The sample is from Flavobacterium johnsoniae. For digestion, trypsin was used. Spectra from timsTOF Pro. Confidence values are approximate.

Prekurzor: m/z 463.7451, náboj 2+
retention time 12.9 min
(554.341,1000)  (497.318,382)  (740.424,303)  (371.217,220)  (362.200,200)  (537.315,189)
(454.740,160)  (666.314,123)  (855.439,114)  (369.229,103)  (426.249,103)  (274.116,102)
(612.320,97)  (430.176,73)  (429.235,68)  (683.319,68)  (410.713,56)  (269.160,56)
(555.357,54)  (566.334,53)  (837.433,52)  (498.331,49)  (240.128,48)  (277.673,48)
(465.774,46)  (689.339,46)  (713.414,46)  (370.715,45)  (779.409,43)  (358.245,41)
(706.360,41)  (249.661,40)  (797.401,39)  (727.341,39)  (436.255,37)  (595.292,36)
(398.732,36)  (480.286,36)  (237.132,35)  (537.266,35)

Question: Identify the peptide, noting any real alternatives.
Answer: ADWGPRPK 0.99

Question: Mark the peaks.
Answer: 497.318 is y4 | 554.341 is y5 | 277.673 is y5++ | 740.424 is y6 | 370.715 is y6++ | 855.439 is y7 | 430.176 is b4 | 683.319 is b6 | 480.286 is y4-NH3 | 537.315 is y5-NH3 | 269.160 is y5-NH3++ | 362.200 is y6-NH3++ | 837.433 is y7-H2O | 454.740 is prec-H2O++

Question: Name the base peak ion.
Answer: That's y5 at m/z 554.341, in other words the last 5 residues (GPRPK), charge 1+.

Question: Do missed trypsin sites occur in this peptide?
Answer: Missed sites: 0.